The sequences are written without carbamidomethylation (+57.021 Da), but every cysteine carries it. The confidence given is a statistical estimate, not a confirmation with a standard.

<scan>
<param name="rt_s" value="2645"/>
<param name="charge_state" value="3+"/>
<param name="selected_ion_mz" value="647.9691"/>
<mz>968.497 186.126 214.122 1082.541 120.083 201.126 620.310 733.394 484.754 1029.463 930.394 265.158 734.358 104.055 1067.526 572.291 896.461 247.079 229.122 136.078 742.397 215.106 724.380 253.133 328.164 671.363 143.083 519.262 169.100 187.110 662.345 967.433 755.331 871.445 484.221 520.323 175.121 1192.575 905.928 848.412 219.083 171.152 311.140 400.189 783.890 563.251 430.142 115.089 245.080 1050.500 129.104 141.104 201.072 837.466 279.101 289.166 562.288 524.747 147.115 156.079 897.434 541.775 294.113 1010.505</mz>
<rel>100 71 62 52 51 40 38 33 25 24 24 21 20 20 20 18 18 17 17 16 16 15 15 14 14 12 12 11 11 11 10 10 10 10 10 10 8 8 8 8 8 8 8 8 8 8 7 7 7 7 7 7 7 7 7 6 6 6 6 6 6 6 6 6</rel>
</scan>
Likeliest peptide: MDENESLVLRPMNCPH
Chance of being right: 90%
Molecular formula: C79H128N24O27S3
Monoisotopic mass: 1940.8543 Da
Cleavages seen: 7 of 15
From protein: Threonine--tRNA ligase (thrS, A0A2X0S0J4)
Specificity: one end was not made by the enzyme
Order not shown by the fragments: N4-E5, S6-L7, V8-C14
Annotated peaks:
mz,ion
156.079,y1
253.133,y2
562.288,y9²⁺
662.345,y11²⁺
783.890,y13²⁺
848.412,y14²⁺
905.928,y15²⁺
247.079,b2
219.083,a2
104.055,M immonium

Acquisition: Sample conditions: material: bacterial cells; medium: meat simulation medium; time: exponential growth phase. Enzyme: trypsin. Note that the data were acquired on Q Exactive HF-X with HCD fragmentation.